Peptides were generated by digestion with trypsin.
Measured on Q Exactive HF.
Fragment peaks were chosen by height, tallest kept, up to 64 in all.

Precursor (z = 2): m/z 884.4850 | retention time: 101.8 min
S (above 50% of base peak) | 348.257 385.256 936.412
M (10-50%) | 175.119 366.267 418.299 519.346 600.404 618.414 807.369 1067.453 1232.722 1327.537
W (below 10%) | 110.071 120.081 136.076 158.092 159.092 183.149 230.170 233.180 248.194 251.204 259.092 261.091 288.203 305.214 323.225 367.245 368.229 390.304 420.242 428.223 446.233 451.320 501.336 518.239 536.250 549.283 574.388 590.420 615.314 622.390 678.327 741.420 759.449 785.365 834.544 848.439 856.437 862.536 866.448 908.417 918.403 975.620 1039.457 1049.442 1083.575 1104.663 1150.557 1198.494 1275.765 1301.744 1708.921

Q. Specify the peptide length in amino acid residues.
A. The peptide is 12 residues long.

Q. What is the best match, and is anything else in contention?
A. [+304.2071]-ITVPFLEQC[+47.9847]PIR (90%)

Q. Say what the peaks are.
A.
ion	m/z
y1	175.12
y2	288.20
y3	385.26
y4	536.25
y9	1150.56
b1	418.30
b2	519.35
b3	618.41
b5	862.54
b6	975.62
b7	1104.66
b8	1232.72
y1-NH3	158.09
y3-H2O	367.25
y3-NH3	368.23
y4-H2O	518.24
b2-H2O	501.34
b3-H2O	600.40
a1	390.30
a3	590.42
a5	834.54
internal-PFLEQ	615.31
immonium F	120.08
tag ion	305.21